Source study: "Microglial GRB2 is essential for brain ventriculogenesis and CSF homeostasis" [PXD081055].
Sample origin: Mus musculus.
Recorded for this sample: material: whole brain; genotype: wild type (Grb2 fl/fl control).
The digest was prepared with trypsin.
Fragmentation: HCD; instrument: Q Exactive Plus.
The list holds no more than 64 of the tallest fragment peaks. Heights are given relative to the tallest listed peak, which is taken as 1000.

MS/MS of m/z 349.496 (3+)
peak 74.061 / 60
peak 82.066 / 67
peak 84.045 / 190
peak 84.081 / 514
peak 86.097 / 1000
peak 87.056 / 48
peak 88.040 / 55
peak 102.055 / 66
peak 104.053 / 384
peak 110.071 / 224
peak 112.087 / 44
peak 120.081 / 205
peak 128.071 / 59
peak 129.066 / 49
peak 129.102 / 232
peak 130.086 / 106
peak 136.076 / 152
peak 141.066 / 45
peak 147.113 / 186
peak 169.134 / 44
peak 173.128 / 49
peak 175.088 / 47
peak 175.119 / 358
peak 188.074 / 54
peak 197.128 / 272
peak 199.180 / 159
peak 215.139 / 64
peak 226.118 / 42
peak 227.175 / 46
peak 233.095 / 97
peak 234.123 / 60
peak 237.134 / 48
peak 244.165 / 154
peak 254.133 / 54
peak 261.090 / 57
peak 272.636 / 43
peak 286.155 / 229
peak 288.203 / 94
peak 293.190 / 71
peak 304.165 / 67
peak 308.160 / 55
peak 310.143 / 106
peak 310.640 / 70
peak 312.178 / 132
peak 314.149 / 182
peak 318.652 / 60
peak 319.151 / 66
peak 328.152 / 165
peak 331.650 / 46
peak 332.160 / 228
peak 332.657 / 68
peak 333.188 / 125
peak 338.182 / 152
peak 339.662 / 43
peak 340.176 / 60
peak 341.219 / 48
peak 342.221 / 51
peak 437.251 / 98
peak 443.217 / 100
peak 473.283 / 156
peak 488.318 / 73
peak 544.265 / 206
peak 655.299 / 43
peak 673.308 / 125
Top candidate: ELMETMHR
How sure: firm, 99%
Monoisotopic mass: 1045.4685 Da | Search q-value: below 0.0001 | Protein match: Vacuolar protein sorting-associated protein 28 homolog (Vps28, Q9D1C8) | Protein's organism: Mus musculus | Precursor neutral mass: 1045.466 Da
Marked peaks:
y1	175.119
y2	312.178
y3	443.217
y4	544.265
y4^2	272.636
y5	673.308
y5-18	655.299
y5-18^2	328.152
a1	102.055
a2	215.139
imm T	74.061
imm E-18	84.045
imm L/I	86.097
imm M	104.053
imm H	110.071
imm R-17	112.087